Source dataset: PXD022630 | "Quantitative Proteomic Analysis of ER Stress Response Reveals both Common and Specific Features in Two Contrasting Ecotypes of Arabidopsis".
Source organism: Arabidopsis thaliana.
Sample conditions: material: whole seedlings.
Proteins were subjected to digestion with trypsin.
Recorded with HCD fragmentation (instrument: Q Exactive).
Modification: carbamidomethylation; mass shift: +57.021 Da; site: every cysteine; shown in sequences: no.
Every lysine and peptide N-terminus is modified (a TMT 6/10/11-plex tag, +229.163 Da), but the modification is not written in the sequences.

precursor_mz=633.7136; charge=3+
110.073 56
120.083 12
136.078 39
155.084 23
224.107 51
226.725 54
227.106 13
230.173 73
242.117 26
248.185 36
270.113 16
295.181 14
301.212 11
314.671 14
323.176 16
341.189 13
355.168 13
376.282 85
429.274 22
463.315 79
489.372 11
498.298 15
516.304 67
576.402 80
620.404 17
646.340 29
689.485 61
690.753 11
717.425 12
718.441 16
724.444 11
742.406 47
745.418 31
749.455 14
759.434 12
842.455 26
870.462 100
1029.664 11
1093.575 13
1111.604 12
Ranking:
1. AQSPEQPGSVILSK (99%)
Chemical formula: C78[13C]8H145N19[15N]2O26
Calculated mass: 1898.0879 Da
Residues the ladder does not order: P4-E5, P7-V10
Peak annotations:
110.073 56 unassigned
120.083 12 unassigned
136.078 39 unassigned
155.084 23 int(PG)
224.107 51 int(PGS-H2O)
226.725 54 unassigned
227.106 13 int(PE)
230.173 73 intact tag
242.117 26 int(PGS)
248.185 36 unassigned
270.113 16 unassigned
295.181 14 unassigned
301.212 11 b1
314.671 14 unassigned
323.176 16 unassigned
341.189 13 int(PGSV)
355.168 13 int(PEQ)
376.282 85 y1
429.274 22 b2
463.315 79 y2
489.372 11 unassigned
498.298 15 b3-H2O
516.304 67 b3
576.402 80 y3
620.404 17 unassigned
646.340 29 unassigned
689.485 61 y4
690.753 11 unassigned
717.425 12 unassigned
718.441 16 unassigned
724.444 11 unassigned
742.406 47 b5
745.418 31 unassigned
749.455 14 unassigned
759.434 12 unassigned
842.455 26 unassigned
870.462 100 b6
1029.664 11 y8
1093.575 13 b9-H2O
1111.604 12 unassigned